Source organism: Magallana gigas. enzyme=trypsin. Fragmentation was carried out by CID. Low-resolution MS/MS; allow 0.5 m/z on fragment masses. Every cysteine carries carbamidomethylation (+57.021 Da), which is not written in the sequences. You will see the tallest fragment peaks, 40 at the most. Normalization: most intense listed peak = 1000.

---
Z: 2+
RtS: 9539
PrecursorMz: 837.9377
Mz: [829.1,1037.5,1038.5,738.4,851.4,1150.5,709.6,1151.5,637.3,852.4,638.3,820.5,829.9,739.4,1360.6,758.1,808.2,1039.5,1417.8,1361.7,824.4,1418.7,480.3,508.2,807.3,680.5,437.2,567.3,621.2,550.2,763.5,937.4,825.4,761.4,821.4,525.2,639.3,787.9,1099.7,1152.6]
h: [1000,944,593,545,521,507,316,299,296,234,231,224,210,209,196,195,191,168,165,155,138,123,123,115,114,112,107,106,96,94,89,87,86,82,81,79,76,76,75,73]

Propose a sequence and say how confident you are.
1. CPGPILWLTSLFDR, probability 99%

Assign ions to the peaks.
829.1: precursor-H2O++; 1037.5: y8; 738.4: y6; 851.4: y7; 1150.5: y9; 709.6: y12++; 1151.5: y9 iso1; 637.3: y5; 852.4: y7 iso1; 638.3: b6; 739.4: y6 iso1; 1360.6: y11; 758.1: y13++; 1417.8: y12; 1361.7: y11 iso1; 824.4: b7; 1418.7: y12 iso1; 508.2: b5-NH3; 437.2: y3; 621.2: b6-NH3; 550.2: y4; 937.4: b8; 825.4: b7 iso1; 525.2: b5; 639.3: b6 iso1

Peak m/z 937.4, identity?
The ion b8 gives the peak at m/z 937.4; it corresponds to the first 8 residues (CPGPILWL), charge 1+.

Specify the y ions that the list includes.
y3, y4, y5, y6, y7, y8, y9, y11, y12 and y13.

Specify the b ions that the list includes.
b5, b6, b7 and b8.